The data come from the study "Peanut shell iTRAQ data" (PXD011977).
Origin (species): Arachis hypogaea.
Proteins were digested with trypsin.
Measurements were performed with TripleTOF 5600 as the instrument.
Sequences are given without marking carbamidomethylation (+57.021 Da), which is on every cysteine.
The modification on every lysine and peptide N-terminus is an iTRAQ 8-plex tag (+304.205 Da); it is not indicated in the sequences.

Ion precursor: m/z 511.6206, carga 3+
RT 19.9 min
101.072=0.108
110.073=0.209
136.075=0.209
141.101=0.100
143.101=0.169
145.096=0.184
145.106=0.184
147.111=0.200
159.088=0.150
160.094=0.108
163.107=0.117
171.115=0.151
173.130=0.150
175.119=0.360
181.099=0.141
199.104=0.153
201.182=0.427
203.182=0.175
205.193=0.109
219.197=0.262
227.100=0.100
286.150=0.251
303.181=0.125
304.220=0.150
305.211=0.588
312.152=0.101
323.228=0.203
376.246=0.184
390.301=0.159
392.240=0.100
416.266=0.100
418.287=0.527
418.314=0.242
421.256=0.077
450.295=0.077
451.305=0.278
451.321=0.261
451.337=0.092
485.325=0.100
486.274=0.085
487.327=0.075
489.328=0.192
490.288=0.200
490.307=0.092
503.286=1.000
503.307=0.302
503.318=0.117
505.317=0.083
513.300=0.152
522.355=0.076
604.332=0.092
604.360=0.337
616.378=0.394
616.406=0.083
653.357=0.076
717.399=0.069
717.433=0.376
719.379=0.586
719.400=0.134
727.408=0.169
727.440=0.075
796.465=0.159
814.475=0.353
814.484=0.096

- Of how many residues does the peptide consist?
  11 residues long.

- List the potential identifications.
  LADDPTISLQR (99%)

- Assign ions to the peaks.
  101.07 Imm-Q | 175.12 y1 | 286.15 y2-NH3 | 303.18 y2 | 305.21 tag ion | 390.30 a1 | 416.27 y3 | 418.29 b1 | 486.27 y4-NH3 | 489.33 b2 | 503.29 y4 | 604.36 b3 | 616.38 y5 | 717.43 y6 | 719.38 b4 | 796.47 y7-H2O | 814.48 y7

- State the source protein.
  Dolichyl-diphosphooligosaccharide--protein glycosyltransferase 48 kDa subunit (Ahy_B03g068147, A0A445A8R7), residues 61 to 71.

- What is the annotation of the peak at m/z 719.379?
  At m/z 719.379: b4, corresponding to the first 4 residues (LADD), charge 1+.